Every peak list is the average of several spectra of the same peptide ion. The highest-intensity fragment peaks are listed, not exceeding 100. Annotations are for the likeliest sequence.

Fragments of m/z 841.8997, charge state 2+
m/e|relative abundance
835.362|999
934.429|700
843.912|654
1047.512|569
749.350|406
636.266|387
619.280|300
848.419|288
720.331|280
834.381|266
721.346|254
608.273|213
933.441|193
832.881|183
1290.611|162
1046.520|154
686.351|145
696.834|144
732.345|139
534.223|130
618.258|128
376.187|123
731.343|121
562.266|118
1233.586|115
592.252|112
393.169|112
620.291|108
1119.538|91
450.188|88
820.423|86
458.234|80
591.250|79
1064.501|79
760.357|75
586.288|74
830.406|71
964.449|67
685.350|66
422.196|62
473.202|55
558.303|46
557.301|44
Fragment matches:
* 376.19 = y4
* 393.17 = b4
* 422.20 = a5
* 450.19 = b5
* 458.23 = TGWL internal
* 562.27 = y5
* 608.27 = y11-H2O++
* 618.26 = b6-H2O
* 619.28 = y6
* 620.29 = y6 M+1
* 636.27 = b6
* 720.33 = y7
* 721.35 = y7 M+1
* 731.34 = b7-H2O
* 749.35 = b7
* 760.36 = y15++
* 820.42 = a8
* 830.41 = b8-H2O
* 832.88 = precursor-H2O++
* 835.36 = y8
* 848.42 = b8
* 934.43 = y9
* 1047.51 = y10
* 1064.50 = b10
* 1233.59 = y11
* 1290.61 = y12
Match: YGATGWLVN(+0.98)TGWSGGR
ID confidence: almost certain, 99%
Modified residues: deamidation on N9
Elemental formula: C76H107N21O23
Intensity explained: 71%
Bonds covered: 10 of 15
Residues the ladder does not order: G2-T4, S13-R16

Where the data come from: Species of origin: Zea mays. Precursor fragmentation: CID.